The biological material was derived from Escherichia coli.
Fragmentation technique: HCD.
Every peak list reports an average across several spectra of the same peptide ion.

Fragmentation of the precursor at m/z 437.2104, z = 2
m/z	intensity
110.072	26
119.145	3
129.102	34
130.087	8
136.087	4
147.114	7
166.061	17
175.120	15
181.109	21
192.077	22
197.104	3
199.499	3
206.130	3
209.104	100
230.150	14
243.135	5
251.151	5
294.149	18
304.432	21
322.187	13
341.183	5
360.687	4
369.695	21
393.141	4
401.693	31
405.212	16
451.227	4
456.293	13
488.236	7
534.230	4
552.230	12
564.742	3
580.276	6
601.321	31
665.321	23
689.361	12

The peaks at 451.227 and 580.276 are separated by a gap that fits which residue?
Observed difference: 129.049. Matching residue: glutamate (E). Residue mass: 129.043.

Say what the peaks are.
mz,ion
209.104,b_2
129.102,y_1-H2O
401.693,y_6 2+
601.321,y_5-CH4SO
110.072,imm H
665.321,y_5
369.695,y_6-CH4SO 2+
181.109,a_2
294.149,y_2
405.212,p-CH4SO 2+
230.150,y_2-CH4SO
322.187,b_3
552.230,y_4
130.087,y_1-NH3
147.114,y_1
488.236,y_4-CH4SO
580.276,b_5
251.151,int. HI
243.135,int. IE
451.227,b_4
534.230,y_4-H2O

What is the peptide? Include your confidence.
AHIEEM(ox)K
Confidence: high, 99%

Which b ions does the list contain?
b2, b3, b4 and b5.

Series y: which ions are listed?
y1, y2, y4, y5 and y6.

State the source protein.
6-phospho-beta-glucosidase BglA (bglA, Q46829), residues 403 to 409.

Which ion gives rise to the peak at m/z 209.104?
That peak, m/z 209.104, is b_2: the first 2 residues (AH), charge 1+.